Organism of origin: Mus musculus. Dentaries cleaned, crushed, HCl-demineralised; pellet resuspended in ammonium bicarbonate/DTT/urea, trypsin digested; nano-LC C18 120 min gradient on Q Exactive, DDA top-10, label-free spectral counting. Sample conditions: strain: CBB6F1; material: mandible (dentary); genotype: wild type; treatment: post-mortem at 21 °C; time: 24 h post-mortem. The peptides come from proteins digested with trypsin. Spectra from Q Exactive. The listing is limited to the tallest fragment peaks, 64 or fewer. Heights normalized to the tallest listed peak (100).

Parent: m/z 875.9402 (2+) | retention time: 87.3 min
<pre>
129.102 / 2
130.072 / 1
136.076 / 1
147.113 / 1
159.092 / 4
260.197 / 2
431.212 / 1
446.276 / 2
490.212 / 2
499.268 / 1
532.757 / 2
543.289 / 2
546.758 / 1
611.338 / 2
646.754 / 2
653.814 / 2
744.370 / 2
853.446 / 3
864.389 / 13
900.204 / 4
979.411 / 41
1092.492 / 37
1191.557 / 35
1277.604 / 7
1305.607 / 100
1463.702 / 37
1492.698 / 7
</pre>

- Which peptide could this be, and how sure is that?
  YTAGREADDIVNWLK, high, 99%

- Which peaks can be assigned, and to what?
  129.102 (y1-18), 136.076 (immonium Y), 147.113 (y1), 159.092 (immonium W), 260.197 (y2), 446.276 (y3), 490.212 (b9^2), 543.289 (y4-17), 546.758 (b10^2), 864.389 (b8), 979.411 (b9), 1092.492 (b10), 1191.557 (b11), 1305.607 (b12)

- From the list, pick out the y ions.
  y1, y2 and y3.